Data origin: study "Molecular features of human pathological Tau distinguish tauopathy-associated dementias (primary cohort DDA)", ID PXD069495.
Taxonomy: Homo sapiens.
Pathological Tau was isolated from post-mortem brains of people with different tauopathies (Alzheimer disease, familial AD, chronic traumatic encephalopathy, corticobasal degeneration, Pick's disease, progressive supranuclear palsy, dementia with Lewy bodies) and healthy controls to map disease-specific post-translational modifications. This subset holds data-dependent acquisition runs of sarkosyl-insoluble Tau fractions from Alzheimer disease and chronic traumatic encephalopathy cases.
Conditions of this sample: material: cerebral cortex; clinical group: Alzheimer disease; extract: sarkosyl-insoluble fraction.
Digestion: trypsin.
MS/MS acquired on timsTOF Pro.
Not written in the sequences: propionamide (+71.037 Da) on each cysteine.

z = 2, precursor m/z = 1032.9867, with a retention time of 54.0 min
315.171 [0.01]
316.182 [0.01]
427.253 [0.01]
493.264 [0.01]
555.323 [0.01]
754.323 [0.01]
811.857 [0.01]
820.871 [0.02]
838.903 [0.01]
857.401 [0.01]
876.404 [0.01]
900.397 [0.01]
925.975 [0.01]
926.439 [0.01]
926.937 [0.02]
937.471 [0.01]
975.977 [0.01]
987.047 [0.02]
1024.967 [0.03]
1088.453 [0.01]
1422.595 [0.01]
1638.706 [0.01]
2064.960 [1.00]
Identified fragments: 937.47 y7; 1638.71 y13; 876.40 y14 2+ +I; 427.25 b4; 555.32 b5 +Q; 900.40 b8 +DDD; 2064.96 p
Proposed peptide: DVVIQDDDVECTMVEKR, probability 90%
Mods: only the fixed ones; Theoretical neutral mass: 2063.9504 Da; Error: +4.1 ppm; Matched intensity: 83%; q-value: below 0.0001